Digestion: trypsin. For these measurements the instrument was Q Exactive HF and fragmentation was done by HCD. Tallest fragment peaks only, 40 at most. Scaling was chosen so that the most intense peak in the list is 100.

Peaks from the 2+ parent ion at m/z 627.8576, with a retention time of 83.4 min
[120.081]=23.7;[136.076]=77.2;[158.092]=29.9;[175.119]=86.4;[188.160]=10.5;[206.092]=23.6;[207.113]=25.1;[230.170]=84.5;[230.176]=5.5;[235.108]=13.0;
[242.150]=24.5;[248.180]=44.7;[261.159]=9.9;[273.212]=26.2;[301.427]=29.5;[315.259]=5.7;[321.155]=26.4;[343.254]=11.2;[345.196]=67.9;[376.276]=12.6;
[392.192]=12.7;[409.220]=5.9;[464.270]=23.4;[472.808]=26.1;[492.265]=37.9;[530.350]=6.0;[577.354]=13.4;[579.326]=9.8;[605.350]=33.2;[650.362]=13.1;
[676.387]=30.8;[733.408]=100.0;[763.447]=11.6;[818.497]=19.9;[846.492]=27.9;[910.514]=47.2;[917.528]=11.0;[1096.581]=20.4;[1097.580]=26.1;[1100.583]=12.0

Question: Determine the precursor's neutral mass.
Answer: With 1.00728 as the proton mass, (m/z − 1.00728) × 2 = 1253.701 Da.

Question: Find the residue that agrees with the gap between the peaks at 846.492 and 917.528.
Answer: The gap equals 71.036 and corresponds to alanine (A), which has a residue mass of 71.037.

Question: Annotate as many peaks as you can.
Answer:
120.08  imm(F)
136.08  imm(Y)
158.09  y1-NH3
175.12  y1
207.11  int(AY-CO)
230.17  intact tag
235.11  int(AY)
242.15  int(LAG)
261.16  int(FL)
321.16  y2-NH3
345.20  b1
392.19  y3-NH3
409.22  y3
464.27  a2
492.27  b2
577.35  a3
579.33  y5
605.35  b3
650.36  y6
676.39  b4
733.41  b5
763.45  y7
818.50  a6
846.49  b6
910.51  y8
917.53  b7

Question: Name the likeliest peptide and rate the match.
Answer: [TMT6plex]-DFLAGLAYR
Probability: 0.99

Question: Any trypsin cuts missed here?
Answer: There are none.